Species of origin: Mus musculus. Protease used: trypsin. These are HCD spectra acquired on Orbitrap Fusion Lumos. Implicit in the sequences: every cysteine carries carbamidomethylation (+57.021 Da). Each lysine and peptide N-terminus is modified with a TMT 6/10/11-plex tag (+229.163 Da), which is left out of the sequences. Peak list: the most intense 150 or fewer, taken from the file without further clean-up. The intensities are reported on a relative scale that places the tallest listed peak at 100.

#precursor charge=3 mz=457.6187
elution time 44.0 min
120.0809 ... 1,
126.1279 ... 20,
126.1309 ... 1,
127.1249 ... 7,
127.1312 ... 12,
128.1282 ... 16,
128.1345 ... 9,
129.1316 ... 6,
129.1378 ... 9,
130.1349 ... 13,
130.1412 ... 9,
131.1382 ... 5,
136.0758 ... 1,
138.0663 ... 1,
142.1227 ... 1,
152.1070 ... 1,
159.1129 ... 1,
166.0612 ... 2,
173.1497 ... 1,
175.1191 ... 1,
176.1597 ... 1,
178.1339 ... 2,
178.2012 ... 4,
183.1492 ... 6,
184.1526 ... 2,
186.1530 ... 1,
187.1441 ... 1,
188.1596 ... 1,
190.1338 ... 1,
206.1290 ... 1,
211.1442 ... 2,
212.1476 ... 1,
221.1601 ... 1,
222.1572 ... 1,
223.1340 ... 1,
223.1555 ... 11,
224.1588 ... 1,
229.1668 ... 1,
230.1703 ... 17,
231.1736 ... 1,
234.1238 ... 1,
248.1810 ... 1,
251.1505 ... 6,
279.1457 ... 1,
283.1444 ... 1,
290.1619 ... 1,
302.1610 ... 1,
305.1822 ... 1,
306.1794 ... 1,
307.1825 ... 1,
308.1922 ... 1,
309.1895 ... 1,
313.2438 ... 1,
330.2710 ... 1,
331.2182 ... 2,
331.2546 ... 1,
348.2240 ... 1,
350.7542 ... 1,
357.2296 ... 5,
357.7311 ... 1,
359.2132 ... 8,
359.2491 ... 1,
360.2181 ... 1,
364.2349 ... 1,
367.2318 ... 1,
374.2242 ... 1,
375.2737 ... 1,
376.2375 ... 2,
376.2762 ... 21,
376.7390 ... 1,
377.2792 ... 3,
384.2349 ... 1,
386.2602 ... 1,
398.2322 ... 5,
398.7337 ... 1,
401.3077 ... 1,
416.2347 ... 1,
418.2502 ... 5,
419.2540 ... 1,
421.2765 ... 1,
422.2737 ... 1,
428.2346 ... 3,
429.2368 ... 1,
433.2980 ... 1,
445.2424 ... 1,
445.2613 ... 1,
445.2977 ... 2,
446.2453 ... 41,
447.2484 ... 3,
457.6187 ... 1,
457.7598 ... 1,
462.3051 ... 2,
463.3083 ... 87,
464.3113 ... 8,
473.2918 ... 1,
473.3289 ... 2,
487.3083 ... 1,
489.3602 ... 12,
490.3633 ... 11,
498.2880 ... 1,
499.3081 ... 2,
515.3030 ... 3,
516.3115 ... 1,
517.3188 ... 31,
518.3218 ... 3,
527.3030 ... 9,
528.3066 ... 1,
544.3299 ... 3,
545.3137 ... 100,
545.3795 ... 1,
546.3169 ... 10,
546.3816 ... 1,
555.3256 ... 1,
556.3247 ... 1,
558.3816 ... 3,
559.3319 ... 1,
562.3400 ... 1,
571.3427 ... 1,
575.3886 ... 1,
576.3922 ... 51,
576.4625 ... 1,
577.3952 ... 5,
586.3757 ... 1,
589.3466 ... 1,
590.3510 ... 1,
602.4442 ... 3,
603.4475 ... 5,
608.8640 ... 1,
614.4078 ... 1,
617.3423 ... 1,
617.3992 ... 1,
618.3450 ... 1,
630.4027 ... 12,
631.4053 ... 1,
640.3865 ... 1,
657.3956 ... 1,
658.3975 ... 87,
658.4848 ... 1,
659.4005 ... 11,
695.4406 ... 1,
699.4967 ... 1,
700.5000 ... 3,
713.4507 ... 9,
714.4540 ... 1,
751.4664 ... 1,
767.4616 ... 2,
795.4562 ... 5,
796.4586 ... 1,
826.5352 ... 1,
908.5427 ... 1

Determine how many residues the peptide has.
Number of residues: 8.

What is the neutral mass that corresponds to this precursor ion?
Using (m/z − 1.00728) × 3, the mass is 1369.834 Da.

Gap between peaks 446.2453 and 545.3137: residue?
Gap of 99.0684 observed, consistent with residue mass 99.0684 for valine (V).

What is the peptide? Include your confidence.
#1 ESVIHISK [0.99]

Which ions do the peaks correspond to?
y1 376.2762, y2 463.3083, y3 576.3922, y4 713.4507, y4 2+ 357.2296, y5 826.5352, b1 359.2132, b2 446.2453, b3 545.3137, b4 658.3975, b5 795.4562, b5 2+ 398.2322, b6 908.5427, b7 2+ 498.2880, y1-NH3 359.2491, y2-H2O 445.2977, y2-H2O 2+ 223.1555, y3-H2O 558.3816, y4-H2O 695.4406, y4-H2O 2+ 348.2240, b2-H2O 428.2346, b3-H2O 527.3030, b4-H2O 640.3865, a1 331.2182, a2 418.2502, a3 517.3188, a4 630.4027, a5 767.4616, p 3+ 457.6187, int IH 251.1505, int IHI 364.2349, intact tag 230.1703, tag reporter 126.1279, tag reporter 126.1309, tag reporter 127.1249, tag reporter 127.1312, tag reporter 128.1282, tag reporter 128.1345, tag reporter 129.1316, tag reporter 129.1378, tag reporter 130.1349, tag reporter 130.1412, tag reporter 131.1382, intact tag 13C 231.1736, y4 2+ 13C 357.7311, b1 13C 360.2181, y1 13C 377.2792, b5 2+ 13C 398.7337, a2 13C 419.2540, b2-H2O 13C 429.2368, b2 13C 447.2484, y2 13C 464.3113, a3 13C 518.3218, b3-H2O 13C 528.3066, b3 13C 546.3169, y3 13C 577.3952, a4 13C 631.4053, b4 13C 659.4005, y4 13C 714.4540, b5 13C 796.4586

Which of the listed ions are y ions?
y1, y2, y3, y4 and y5.

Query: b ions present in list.
b1, b2, b3, b4, b5, b6 and b7.

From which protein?
Transport and Golgi organization protein 1 homolog (Mia3, Q8BI84), residues 515 to 522; number of other genes with the same peptide: 1.

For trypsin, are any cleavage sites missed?
None.